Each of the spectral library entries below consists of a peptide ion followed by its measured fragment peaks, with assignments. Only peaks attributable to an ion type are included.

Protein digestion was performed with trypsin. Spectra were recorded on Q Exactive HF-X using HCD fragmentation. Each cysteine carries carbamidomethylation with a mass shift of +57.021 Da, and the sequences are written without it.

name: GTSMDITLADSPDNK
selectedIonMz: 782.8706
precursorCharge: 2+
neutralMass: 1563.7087
peakList:
  - [104.05, 0.05, "immonium M"]
  - [129.10, 0.14, "y1-18"]
  - [131.08, 0.05, "a2"]
  - [147.11, 0.09, "y1"]
  - [159.08, 0.08, "b2"]
  - [187.15, 0.05, "internal IT-28"]
  - [191.09, 0.07, "internal SM-28"]
  - [197.13, 0.04, "internal IT-18"]
  - [201.13, 0.05, "internal DI-28"]
  - [215.14, 0.05, "internal IT"]
  - [219.08, 0.07, "internal SM"]
  - [228.10, 0.38, "b3-18"]
  - [229.12, 0.04, "internal DI"]
  - [246.11, 0.11, "b3"]
  - [261.16, 0.20, "y2"]
  - [327.13, 0.04, "internal PDN"]
  - [334.11, 0.27, "internal SMD"]
  - [359.14, 0.05, "b4-18"]
  - [376.19, 0.04, "y3"]
  - [435.16, 0.05, "internal TSMD"]
  - [447.19, 0.04, "internal SMDI"]
  - [455.23, 0.04, "y4-18"]
  - [473.24, 0.51, "y4"]
  - [474.17, 0.15, "b5-18"]
  - [492.18, 0.18, "b5"]
  - [542.26, 0.05, "y5-18"]
  - [543.25, 0.04, "y5-17"]
  - [560.27, 0.52, "y5"]
  - [577.27, 0.05, "a6"]
  - [587.25, 0.12, "b6-18"]
  - [605.27, 0.10, "b6"]
  - [675.30, 0.34, "y6"]
  - [688.30, 0.09, "b7-18"]
  - [706.31, 0.07, "b7"]
  - [746.34, 0.61, "y7"]
  - [801.39, 0.06, "b8-18"]
  - [819.40, 0.05, "b8"]
  - [859.43, 0.43, "y8"]
  - [942.46, 0.11, "y9-18"]
  - [960.48, 1.00, "y9"]
  - [1055.55, 0.04, "y10-18"]
  - [1073.56, 0.25, "y10"]
  - [1170.59, 0.04, "y11-18"]
  - [1188.59, 0.36, "y11"]
  - [1406.65, 0.05, "y13"]
Match confidence: 99%

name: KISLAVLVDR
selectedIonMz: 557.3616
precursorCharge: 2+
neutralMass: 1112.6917
peakList:
  - [101.11, 0.06, "a1"]
  - [175.12, 0.22, "y1"]
  - [214.20, 0.04, "a2"]
  - [224.18, 0.05, "b2-18"]
  - [225.16, 0.04, "b2-17"]
  - [242.19, 0.11, "b2"]
  - [329.23, 0.03, "b3"]
  - [442.31, 0.03, "b4"]
  - [502.30, 0.10, "y4"]
  - [601.37, 0.15, "y5"]
  - [612.42, 0.03, "b6"]
  - [672.41, 0.28, "y6"]
  - [785.50, 0.14, "y7"]
  - [854.52, 0.03, "y8-18"]
  - [872.53, 1.00, "y8"]
  - [985.62, 0.31, "y9"]
Match confidence: 99%